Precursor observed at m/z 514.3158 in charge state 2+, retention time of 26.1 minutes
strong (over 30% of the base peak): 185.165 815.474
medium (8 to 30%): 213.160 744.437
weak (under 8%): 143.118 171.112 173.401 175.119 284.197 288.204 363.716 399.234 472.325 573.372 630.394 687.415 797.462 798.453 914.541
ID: IVREEILR
Estimated probability: 0.85
Could also be: n/a
Mods: none
Formula: C45H82N14O13
Matched intensity: 78%
Bonds covered: 4 of 7
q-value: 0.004
Source protein: GMP synthase [glutamine-hydrolyzing] (guaA, A0A0D8FXT2)
Residues: 419-426
Neutral mass: 1026.617 Da
Residues whose order the peaks leave open: R3-I6
Peak assignments: 175.119 [y1], 288.204 [y2], 815.474 [y6], 914.541 [y7], 213.160 [b2], 797.462 [y6-H2O], 798.453 [y6-NH3], 399.234 [y6-H2O++], 185.165 [a2]

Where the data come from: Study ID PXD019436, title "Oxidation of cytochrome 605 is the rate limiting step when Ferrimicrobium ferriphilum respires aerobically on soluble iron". Taxonomy: Ferrimicrobium acidiphilum DSM 19497. Sample details: run type: fraction series; strain: DSM 19497; material: cells; fraction: basic reverse phase fraction 11. Proteins were subjected to digestion with trypsin. Mass spectrometer Orbitrap Fusion, fragmentation HCD.